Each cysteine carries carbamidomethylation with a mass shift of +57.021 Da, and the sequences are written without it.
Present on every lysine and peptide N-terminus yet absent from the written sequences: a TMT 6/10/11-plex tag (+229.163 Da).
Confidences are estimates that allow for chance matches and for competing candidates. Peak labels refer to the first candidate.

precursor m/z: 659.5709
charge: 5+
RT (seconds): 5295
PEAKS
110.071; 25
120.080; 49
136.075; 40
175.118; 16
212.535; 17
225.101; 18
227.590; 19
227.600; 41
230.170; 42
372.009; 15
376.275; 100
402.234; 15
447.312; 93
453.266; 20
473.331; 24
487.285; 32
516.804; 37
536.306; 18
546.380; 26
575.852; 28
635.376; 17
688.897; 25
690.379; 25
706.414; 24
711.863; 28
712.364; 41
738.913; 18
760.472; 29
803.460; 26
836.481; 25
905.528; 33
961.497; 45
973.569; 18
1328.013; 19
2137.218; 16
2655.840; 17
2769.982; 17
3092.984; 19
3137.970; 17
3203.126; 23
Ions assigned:
110.071	imm. H
230.170	cleaved tag
376.275	y1
447.312	y2
516.804	b7^2+
546.380	y3
711.863	b10^2+
712.364	b10^2+ 13C
836.481	b5
961.497	b15^2+
Possible sequences:
#1 LQVEHPVTECITGLDLVQEMILVAK (90%)
Mods: only the fixed ones
Theoretical neutral mass: 3292.8181 Da
Error: +0.0 ppm
Matched intensity: 40%
Bonds covered: 7 of 24
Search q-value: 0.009
Organism: Mus musculus
Residues whose order the peaks leave open: L1-H5, P6-V7, T8-C10, I11-D15, L16-L22

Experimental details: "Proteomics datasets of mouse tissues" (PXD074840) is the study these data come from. Species of origin: Mus musculus. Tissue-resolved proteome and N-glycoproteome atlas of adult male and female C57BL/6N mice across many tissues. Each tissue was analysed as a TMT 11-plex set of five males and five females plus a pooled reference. The sample: strain: C57BL/6N; sex: male and female mixed in TMT set. Digestion enzyme: trypsin. Spectra were acquired by HCD fragmentation; the instrument was Orbitrap Exploris 240.